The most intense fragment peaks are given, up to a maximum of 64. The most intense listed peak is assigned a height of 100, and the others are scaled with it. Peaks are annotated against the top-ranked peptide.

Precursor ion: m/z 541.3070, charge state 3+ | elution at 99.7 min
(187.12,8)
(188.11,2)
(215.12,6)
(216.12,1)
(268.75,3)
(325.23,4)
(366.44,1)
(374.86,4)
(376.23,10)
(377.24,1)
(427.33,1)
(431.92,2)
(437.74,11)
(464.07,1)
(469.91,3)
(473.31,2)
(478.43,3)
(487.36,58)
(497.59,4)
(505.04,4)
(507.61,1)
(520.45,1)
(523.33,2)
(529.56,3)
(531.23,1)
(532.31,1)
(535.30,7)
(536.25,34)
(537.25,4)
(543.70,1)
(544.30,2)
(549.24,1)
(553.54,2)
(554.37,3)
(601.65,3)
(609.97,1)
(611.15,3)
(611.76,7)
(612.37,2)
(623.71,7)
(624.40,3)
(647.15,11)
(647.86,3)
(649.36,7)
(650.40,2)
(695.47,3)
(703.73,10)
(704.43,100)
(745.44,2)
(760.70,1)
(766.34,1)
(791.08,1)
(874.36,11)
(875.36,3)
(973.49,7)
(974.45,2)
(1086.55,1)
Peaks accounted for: 376.23 = y1; 536.25 = y2; 268.75 = y2++; 649.36 = y3; 325.23 = y3++; 374.86 = y4++; 874.36 = b6; 437.74 = b6++; 973.49 = b7; 487.36 = b7++; 1086.55 = b8; 623.71 = b9++; 377.24 = y1 isotope; 650.40 = y3 isotope; 875.36 = b6 isotope; 974.45 = b7 isotope
Rank 1: [+229.1629]-MSTPVEVLC[+57.0215]K[+229.1629]
Match confidence: confident, 99%
Formula: C65[13C]8H126N14[15N]2O20S2 | Precursor error: +0.4 ppm | Matched intensity: 43% | Bond coverage: 4 of 9 | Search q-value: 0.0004 | Observed mass: 1620.899 Da

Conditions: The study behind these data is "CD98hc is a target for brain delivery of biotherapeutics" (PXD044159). Source species: Homo sapiens. Cleavage enzyme: trypsin. Which instrument and fragmentation? Orbitrap Fusion and CID. Fragment masses are of low resolution, good to about 0.5 m/z.